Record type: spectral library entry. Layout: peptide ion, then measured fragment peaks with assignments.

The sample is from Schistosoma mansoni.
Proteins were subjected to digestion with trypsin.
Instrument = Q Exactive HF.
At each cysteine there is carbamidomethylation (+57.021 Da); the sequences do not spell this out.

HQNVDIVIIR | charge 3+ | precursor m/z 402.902
83.781 ... 10, 84.045 ... 56 Imm-Q-NH3, 84.081 ... 87, 86.097 ... 999 Imm-L/I, 87.056 ... 55 Imm-N,
88.040 ... 78 Imm-D, 88.968 ... 14, 97.447 ... 21, 99.741 ... 12, 102.055 ... 33,
110.071 ... 210 Imm-H, 112.600 ... 18, 115.087 ... 31, 116.071 ... 25, 117.681 ... 11,
120.081 ... 87, 120.092 ... 13, 129.102 ... 79, 130.086 ... 43, 136.075 ... 165,
143.118 ... 12, 147.068 ... 15, 147.112 ... 121, 155.093 ... 23, 156.113 ... 50,
158.092 ... 30 y1-NH3, 169.097 ... 31, 171.112 ... 17, 173.129 ... 15, 175.119 ... 363 y1,
183.113 ... 12, 183.149 ... 16, 185.165 ... 71 int. IV-CO, 187.108 ... 55 int. VD-CO, 197.128 ... 15,
197.969 ... 106, 199.180 ... 67 int. II-CO, 201.123 ... 59 int. DI-CO, 207.112 ... 29, 212.179 ... 13,
213.160 ... 71 int. IV, 215.102 ... 24 int. VD, 217.611 ... 27, 225.098 ... 32, 226.083 ... 13,
226.119 ... 14, 227.176 ... 29 int. II, 229.118 ... 30 int. DI, 234.123 ... 12, 234.146 ... 16,
235.108 ... 16, 248.113 ... 20 b2-H2O, 249.098 ... 54 b2-NH3, 260.197 ... 52, 266.124 ... 213 b2,
271.176 ... 138 y2-NH3, 288.202 ... 321 y2, 288.255 ... 15, 303.389 ... 14, 312.158 ... 15,
322.187 ... 16, 344.147 ... 13, 357.249 ... 29, 362.155 ... 106 b3-H2O, 380.167 ... 149 b3,
384.261 ... 20 y3-NH3, 393.475 ... 17, 401.287 ... 759 y3, 413.192 ... 17, 428.183 ... 23,
476.271 ... 19, 479.237 ... 95 b4, 500.354 ... 652 y4, 559.227 ... 20, 577.240 ... 46 b5-NH3,
579.077 ... 18, 589.356 ... 40, 590.359 ... 95, 594.262 ... 595 b5, 613.438 ... 145 y5,
679.352 ... 51 a6, 704.376 ... 22, 705.386 ... 210, 707.344 ... 135 b6, 728.467 ... 97 y6,
805.500 ... 81, 811.629 ... 21, 953.540 ... 39, 1044.487 ... 30, 1111.028 ... 27
Conf.: confident

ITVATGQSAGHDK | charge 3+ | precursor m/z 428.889
91.058 ... 23, 98.984 ... 351, 99.747 ... 29, 102.055 ... 33, 110.071 ... 256 Imm-H,
129.066 ... 28, 129.102 ... 257 y1-H2O, 130.086 ... 202 y1-NH3, 136.075 ... 180, 143.118 ... 136,
145.097 ... 34, 147.112 ... 242 y1, 149.045 ... 76, 152.107 ... 28, 159.076 ... 45,
167.055 ... 136, 167.092 ... 60, 171.113 ... 109, 173.092 ... 104, 173.128 ... 390,
175.119 ... 48, 186.087 ... 26, 187.144 ... 222 a2, 192.101 ... 43, 195.087 ... 72,
197.128 ... 110 b2-H2O, 199.229 ... 28, 199.241 ... 49, 201.123 ... 368, 203.102 ... 21,
208.952 ... 194, 210.452 ... 15, 212.102 ... 20, 213.612 ... 16, 215.138 ... 136 b2,
222.974 ... 16, 225.042 ... 29, 231.098 ... 17, 231.192 ... 15, 234.144 ... 34,
243.136 ... 22, 246.181 ... 49, 253.093 ... 37, 254.149 ... 20 int. TVA-H2O, 262.139 ... 82 y2,
272.159 ... 27 int. TVA, 283.237 ... 172, 288.643 ... 19, 293.020 ... 21, 296.197 ... 26 b3-H2O,
302.391 ... 19, 310.115 ... 23 int. GHD, 318.920 ... 39, 329.833 ... 20, 341.018 ... 40,
349.183 ... 82, 358.175 ... 29, 359.028 ... 999, 367.622 ... 23, 368.247 ... 22,
393.073 ... 26, 399.198 ... 104 y3, 402.938 ... 34, 402.965 ... 45, 421.182 ... 30,
437.740 ... 25, 438.012 ... 24, 456.219 ... 213 y4, 468.184 ... 96, 469.162 ... 52,
478.223 ... 43, 485.266 ... 29, 509.253 ... 34, 513.261 ... 174, 527.258 ... 187 y5,
575.277 ... 170, 581.178 ... 41, 584.334 ... 138, 591.826 ... 23, 598.204 ... 28,
606.289 ... 27, 612.328 ... 372, 614.288 ... 385 y6, 683.402 ... 150, 711.396 ... 92,
725.320 ... 85 y7-NH3, 799.367 ... 452 y8, 827.822 ... 34, 833.154 ... 33, 857.501 ... 76,
883.398 ... 36, 900.415 ... 445 y9, 953.443 ... 46 y10-H2O, 954.436 ... 55, 971.452 ... 480 y10
Conf.: confident